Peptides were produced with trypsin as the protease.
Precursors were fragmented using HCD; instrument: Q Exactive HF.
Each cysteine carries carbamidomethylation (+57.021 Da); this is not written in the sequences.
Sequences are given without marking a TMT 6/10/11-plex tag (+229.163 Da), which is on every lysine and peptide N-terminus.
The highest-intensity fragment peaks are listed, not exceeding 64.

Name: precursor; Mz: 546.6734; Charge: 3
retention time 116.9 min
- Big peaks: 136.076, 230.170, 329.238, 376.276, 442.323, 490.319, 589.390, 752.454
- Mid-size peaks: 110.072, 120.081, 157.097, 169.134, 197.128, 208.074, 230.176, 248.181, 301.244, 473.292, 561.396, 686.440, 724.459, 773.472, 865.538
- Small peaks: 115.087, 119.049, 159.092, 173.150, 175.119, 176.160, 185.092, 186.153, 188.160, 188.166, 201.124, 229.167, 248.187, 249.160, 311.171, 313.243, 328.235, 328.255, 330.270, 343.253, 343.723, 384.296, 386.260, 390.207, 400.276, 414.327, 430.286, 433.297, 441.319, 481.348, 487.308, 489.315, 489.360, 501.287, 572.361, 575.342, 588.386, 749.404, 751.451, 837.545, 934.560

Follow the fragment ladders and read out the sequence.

From precursor m/z 546.6734 and charge 3+, the neutral mass comes to 1636.998 Da.

In the y series, reading runs from the C-terminus and begins at water plus a proton (19.018):
y1 376.276: +357.258 = K(+229.16)
y2 490.319: +114.043 = N
y4 686.440: +196.121 = maybe P + V; order not shown
y5 773.472: +87.032 = S
Beyond the last y ion, up to the whole peptide (MH+): 864.53 = a gap, not read here

b ladder, read from the N-terminal end, beginning with a proton (1.007):
b1 329.238: +328.231 = V with the terminal +229.16
b2 442.323: +113.085 = L/I
b3 589.390: +147.067 = F
b4 752.454: +163.064 = Y
b5 865.538: +113.084 = L/I

The steps fix VLFYLS[196.121 Da]NK, where a mass stands for residues that they leave open. Mass does not tell L from I, so L stands for either.

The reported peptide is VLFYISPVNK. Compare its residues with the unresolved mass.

- PV: calculated 196.121, observed 196.121
Total: 1636.996 Da calculated, 1636.998 Da from the precursor.

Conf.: secure
Explained peaks:
m/z 120.081: imm. F
m/z 136.076: imm. Y
m/z 157.097: int SP-CO
m/z 169.134: int PV-CO
m/z 185.092: int SP
m/z 197.128: int PV
m/z 201.124: int IS
m/z 230.170: intact tag
m/z 301.244: a1
m/z 311.171: int PVN
m/z 329.238: b1
m/z 343.723: y4^2
m/z 376.276: y1
m/z 414.327: a2
m/z 442.323: b2
m/z 473.292: y2-NH3
m/z 490.319: y2
m/z 561.396: a3
m/z 572.361: y3-NH3
m/z 589.390: b3
m/z 686.440: y4
m/z 724.459: a4
m/z 752.454: b4
m/z 773.472: y5
m/z 837.545: a5
m/z 865.538: b5
m/z 934.560: b6-H2O